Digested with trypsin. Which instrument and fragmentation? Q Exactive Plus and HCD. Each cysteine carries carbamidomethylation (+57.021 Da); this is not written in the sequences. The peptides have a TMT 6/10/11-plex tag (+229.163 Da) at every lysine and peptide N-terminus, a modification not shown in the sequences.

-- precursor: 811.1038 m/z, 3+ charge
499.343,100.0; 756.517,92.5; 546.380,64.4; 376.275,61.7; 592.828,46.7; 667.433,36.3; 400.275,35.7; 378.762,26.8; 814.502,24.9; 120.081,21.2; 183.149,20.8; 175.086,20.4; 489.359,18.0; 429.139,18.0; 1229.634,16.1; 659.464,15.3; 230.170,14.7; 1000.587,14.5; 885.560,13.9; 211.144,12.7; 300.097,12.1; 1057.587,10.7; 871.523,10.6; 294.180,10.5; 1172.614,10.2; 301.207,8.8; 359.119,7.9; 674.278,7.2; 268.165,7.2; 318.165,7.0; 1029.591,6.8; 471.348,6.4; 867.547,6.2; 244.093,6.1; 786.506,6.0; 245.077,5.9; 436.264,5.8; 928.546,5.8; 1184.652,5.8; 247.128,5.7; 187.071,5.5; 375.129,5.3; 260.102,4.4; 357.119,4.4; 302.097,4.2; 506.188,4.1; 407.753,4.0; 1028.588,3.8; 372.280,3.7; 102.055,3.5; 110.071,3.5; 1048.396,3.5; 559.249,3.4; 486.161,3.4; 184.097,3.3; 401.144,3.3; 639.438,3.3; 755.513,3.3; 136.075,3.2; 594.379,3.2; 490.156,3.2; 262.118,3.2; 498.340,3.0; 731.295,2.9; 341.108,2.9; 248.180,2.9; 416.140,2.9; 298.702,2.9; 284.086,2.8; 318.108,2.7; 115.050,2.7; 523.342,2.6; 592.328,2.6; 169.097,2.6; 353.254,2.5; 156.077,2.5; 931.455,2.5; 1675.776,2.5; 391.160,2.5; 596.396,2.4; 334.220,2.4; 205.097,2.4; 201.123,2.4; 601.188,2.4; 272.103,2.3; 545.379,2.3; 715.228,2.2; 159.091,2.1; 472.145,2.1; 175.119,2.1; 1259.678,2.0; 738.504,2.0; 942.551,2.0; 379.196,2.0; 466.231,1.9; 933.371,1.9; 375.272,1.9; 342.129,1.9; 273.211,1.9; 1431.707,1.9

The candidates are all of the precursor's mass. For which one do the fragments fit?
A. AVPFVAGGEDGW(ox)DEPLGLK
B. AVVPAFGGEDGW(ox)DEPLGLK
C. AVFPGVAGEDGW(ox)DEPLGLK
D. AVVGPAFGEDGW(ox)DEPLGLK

B - AVVPAFGGEDGW(ox)DEPLGLK. Matching b and y ions: 19 for A, 22 for B, 18 for C and 19 for D.

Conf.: 0.90
Interpreted peaks:
102.055	immonium E
115.050	int(GG)
120.081	immonium F
159.091	immonium W
169.097	int(PA)
183.149	int(PL-CO)
187.071	int(GE)
205.097	int(FG)
211.144	int(PL)
230.170	tag ion
244.093	int(GGE)
245.077	int(ED)
260.102	int(GW(ox))
262.118	int(FGG)
268.165	int(VPA)
273.211	a1+
284.086	int(GED-H2O)
301.207	b1+
302.097	int(GED)
318.108	int(W(ox)D)
342.129	int(DEP)
359.119	int(GGED)
372.280	a2+
375.129	int(DGW(ox))
376.275	y1+
378.762	y5++
391.160	int(FGGE)
400.275	b2+
471.348	a3+
489.359	y2+
490.156	int(DGW(ox)D)
499.343	b3+
546.380	y3+
559.249	int(PAFGGE)
592.828	y8-H2O++
596.396	b4+
639.438	a5+
659.464	y4+
667.433	b5+
756.517	y5+
786.506	a6+
814.502	b6+
867.547	y6-H2O+
871.523	b7+
885.560	y6+
928.546	b8+
1000.587	y7+
1029.591	a9+
1057.587	b9+
1172.614	b10+
1184.652	y8-H2O+
1229.634	b11+
1259.678	y9+
1431.707	b12+
1675.776	b14+